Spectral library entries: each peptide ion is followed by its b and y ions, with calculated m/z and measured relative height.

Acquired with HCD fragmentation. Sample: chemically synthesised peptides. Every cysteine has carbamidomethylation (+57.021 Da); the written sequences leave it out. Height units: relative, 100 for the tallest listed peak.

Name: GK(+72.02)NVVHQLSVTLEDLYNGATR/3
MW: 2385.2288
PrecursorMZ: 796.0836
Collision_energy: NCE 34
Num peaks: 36
175.119 19 y1
258.145 25 b2
276.167 10 y2
347.204 4 y3
372.188 13 b3
404.225 28 y4
418.225 4 b7^2
455.225 1 y8^2
471.256 12 b4
474.767 5 b8^2
518.268 58 y5
567.817 3 b10^2
570.325 5 b5
618.341 10 b11^2
674.883 1 b12^2
681.331 100 y6
707.383 12 b6
776.404 2 y14^2
794.416 59 y7
835.442 22 b7
853.460 1 b15^2
908.963 2 y16^2
909.442 88 y8
948.526 35 b8
958.497 2 y17^2
1035.558 25 b9
1038.485 96 y9
1134.627 16 b10
1151.569 34 y10
1235.674 11 b11
1252.617 34 y11
1348.758 1 b12
1351.685 5 y12
1438.717 7 y13
1551.801 3 y14
1592.828 4 b14

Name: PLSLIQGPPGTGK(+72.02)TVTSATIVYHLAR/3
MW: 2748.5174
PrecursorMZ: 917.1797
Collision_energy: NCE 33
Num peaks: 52
175.119 11 y1
211.144 22 b2
246.156 10 y2
248.653 2 y4^2
298.176 46 b3
330.185 3 y5^2
359.240 14 y3
379.719 3 y6^2
411.260 54 b4
436.261 3 y7^2
486.785 3 y8^2
496.299 26 y4
522.303 3 y9^2
524.344 31 b5
565.819 2 y10^2
616.343 5 y11^2
652.403 30 b6
659.362 44 y5
659.872 2 b13^2
665.878 2 y12^2
709.424 14 b7
716.401 2 y13^2
758.431 52 y6
806.477 4 b8
810.454 6 b16^2
871.515 31 y7
895.494 1 y16^2
903.530 1 b9
924.005 1 y17^2
960.551 3 b10
972.562 58 y8
1021.057 84 y19^2
1043.600 43 y9
1049.568 30 y20^2
1061.599 8 b11
1113.598 8 y21^2
1118.620 8 b12
1130.632 66 y10
1170.140 2 y22^2
1226.682 1 y23^2
1231.679 100 y11
1318.737 6 b13
1326.740 4 y25^2
1330.748 32 y12
1419.784 6 b14
1431.795 33 y13
1518.853 1 b15
1631.911 5 y14
1688.933 9 y15
1789.981 2 y16
1847.002 4 y17
1944.055 9 y18

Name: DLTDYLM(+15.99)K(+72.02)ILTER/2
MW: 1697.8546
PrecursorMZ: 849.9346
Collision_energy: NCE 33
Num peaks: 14
175.119 28 y1
229.118 100 b2
304.162 13 y2
330.166 12 b3
405.209 34 y3
445.193 10 b4
489.768 3 y7^2
518.293 30 y4
608.256 5 b5
631.377 15 y5
831.493 24 y6
978.529 15 y7
1091.613 11 y8
1254.676 6 y9

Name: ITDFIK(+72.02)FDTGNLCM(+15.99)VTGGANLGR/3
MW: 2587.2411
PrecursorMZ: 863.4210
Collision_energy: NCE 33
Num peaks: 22
175.119 11 y1
215.139 10 b2
232.140 12 y2
330.166 18 b3
345.224 6 y3
459.267 10 y4
477.234 22 b4
496.253 2 y10^2
530.305 4 y5
587.326 18 y6
590.318 9 b5
644.347 64 y7
719.367 2 b12^2
745.395 100 y8
790.435 15 b6
844.464 36 y9
872.900 1 b14^2
937.503 6 b7
991.499 17 y10
1052.530 2 b8
1324.642 4 b11
1437.726 5 b12

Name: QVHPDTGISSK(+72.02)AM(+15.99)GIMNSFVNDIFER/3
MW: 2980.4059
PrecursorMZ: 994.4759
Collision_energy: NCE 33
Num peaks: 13
175.119 86 y1
228.134 15 b2
304.162 14 y2
451.230 72 y3
564.314 77 y4
679.341 20 y5
793.384 96 y6
892.452 61 y7
1022.490 59 b10
1039.521 97 y8
1126.553 100 y9
1371.636 14 y11
1741.825 55 b16

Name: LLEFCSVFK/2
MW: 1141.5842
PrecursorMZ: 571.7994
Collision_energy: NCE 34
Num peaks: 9
147.113 47 y1
227.175 43 b2
294.181 27 y2
393.250 16 y3
480.282 13 y4
640.312 18 y5
787.381 48 y6
916.423 100 y7
1029.507 27 y8

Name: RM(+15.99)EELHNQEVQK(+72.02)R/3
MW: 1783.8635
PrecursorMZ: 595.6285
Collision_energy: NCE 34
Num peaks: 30
175.119 24 y1
217.097 1 b3^2
252.150 1 y3^2
281.618 2 b4^2
301.685 2 y4^2
304.144 2 b2
375.235 14 y2
406.690 39 b6^2
433.186 5 b3
463.711 40 b7^2
487.257 3 y7^2
503.294 43 y3
527.740 20 b8^2
555.786 30 y8^2
562.229 45 b4
592.262 21 b9^2
602.362 70 y4
612.328 27 y9^2
641.796 7 b10^2
675.313 83 b5
676.849 1 y10^2
705.825 5 b11^2
731.405 77 y5
741.371 6 y11^2
812.372 18 b6
814.888 1 y12^2
859.463 68 y6
926.415 4 b7
973.506 100 y7
1110.565 8 y8

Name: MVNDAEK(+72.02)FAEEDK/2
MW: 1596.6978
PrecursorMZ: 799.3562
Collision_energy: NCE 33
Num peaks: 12
147.113 54 y1
231.116 67 b2
262.140 48 y2
391.182 21 y3
520.225 50 y4
591.262 89 y5
738.330 100 y6
938.447 69 y7
1067.489 55 y8
1138.526 59 y9
1253.553 48 y10
1367.596 32 y11

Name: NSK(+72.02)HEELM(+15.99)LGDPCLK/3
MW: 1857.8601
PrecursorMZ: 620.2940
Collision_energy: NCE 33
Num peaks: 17
147.113 35 y1
202.082 9 b2
260.197 22 y2
399.175 22 b6^2
402.198 14 b3
455.717 20 b7^2
475.228 7 y8^2
529.235 12 b8^2
539.257 20 b4
660.812 24 y11^2
668.300 34 b5
689.329 24 y6
720.327 4 b12^2
797.342 100 b6
910.427 74 b7
949.448 13 y8
1057.462 32 b8

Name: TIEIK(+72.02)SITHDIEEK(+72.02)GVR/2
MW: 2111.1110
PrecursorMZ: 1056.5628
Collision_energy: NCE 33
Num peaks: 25
175.119 19 y1
215.139 71 b2
274.187 3 y2
331.209 14 y3
344.182 100 b3
457.266 16 b4
531.325 23 y4
577.794 3 y9^2
628.318 4 y10^2
657.382 8 b5
660.367 18 y5
728.376 3 y12^2
744.414 3 b6
789.410 14 y6
828.434 8 y13^2
884.976 4 y14^2
902.494 35 y7
1017.521 30 y8
1154.580 39 y9
1210.631 7 b10
1255.628 56 y10
1368.712 17 y11
1455.744 44 y12
1655.860 14 y13
1768.944 3 y14

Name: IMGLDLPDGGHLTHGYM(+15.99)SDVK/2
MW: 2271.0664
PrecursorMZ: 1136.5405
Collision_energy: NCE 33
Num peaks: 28
147.113 20 y1
245.132 55 b2
246.181 55 y2
302.153 100 b3
361.208 8 y3
415.237 11 b4
448.240 19 y4
530.264 91 b5
595.276 9 y5
643.348 10 b6
709.330 11 y13^2
758.339 9 y6
815.360 55 y7
815.370 55 y15^2
871.912 9 y16^2
952.419 18 y8
956.440 4 b18^2
969.471 6 b10
1014.478 12 y19^2
1053.467 18 y9
1106.530 9 b11
1166.551 12 y10
1219.614 6 b12
1303.610 5 y11
1417.653 12 y13
1457.721 5 b14
1532.680 4 y14
1629.733 22 y15

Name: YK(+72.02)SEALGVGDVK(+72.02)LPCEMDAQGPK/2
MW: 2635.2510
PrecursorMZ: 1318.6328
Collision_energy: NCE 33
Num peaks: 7
301.187 25 y3
364.187 91 b2
429.246 34 y4
451.219 29 b3
500.283 100 y5
615.310 33 y6
746.350 33 y7

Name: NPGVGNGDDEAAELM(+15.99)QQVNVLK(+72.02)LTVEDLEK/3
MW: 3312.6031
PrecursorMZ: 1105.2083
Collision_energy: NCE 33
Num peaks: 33
147.113 18 y1
212.103 34 b2
269.124 26 b3
276.155 17 y2
368.193 18 b4
389.239 20 y3
425.214 14 b5
504.266 40 y4
539.257 6 b6
573.816 3 y9^2
596.279 2 b7
630.358 4 y10^2
633.309 52 y5
711.306 7 b8
732.377 44 y6
826.333 12 b9
833.425 95 y7
946.509 100 y8
955.375 26 b10
1026.412 36 b11
1097.449 28 b12
1146.625 81 y9
1226.492 63 b13
1259.709 87 y10
1339.576 27 b14
1358.778 24 y11
1472.821 74 y12
1486.611 16 b15
1571.889 29 y13
1614.670 3 b16
1699.948 8 y14
1828.006 2 y15
1841.797 2 b18